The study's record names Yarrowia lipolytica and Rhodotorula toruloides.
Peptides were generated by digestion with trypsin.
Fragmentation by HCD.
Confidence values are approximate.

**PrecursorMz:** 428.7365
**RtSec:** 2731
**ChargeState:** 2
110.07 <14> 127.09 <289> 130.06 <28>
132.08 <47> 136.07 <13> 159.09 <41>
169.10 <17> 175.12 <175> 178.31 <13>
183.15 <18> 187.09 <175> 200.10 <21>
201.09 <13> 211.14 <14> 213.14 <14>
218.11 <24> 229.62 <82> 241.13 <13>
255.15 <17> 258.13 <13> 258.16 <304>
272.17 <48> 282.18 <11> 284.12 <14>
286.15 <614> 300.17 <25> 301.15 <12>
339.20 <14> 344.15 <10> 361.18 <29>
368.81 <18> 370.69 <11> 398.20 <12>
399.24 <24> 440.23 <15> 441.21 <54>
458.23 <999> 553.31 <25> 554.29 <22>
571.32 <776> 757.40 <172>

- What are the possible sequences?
  VWLPADR
Certainty: firm

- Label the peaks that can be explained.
  y(4)+ 458.23 | y(5)+ 571.32 | b(2)+ 286.15 | a(2)+ 258.16 | y(1)+ 175.12 | y(6)+ 757.40 | y(4)++ 229.62 | y(4)-NH3+ 441.21 | int WL-CO 272.17 | imm. W 159.09 | y(3)+ 361.18 | int WL 300.17 | y(5)-H2O+ 553.31 | b(3)+ 399.24 | y(5)-NH3+ 554.29 | int LP-CO 183.15 | int PA 169.10 | y(4)-H2O+ 440.23 | int PAD 284.12 | int LP 211.14 | int LPA 282.18 | y(6)-NH3++ 370.69 | y(3)-NH3+ 344.15

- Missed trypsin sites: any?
  No missed cleavages.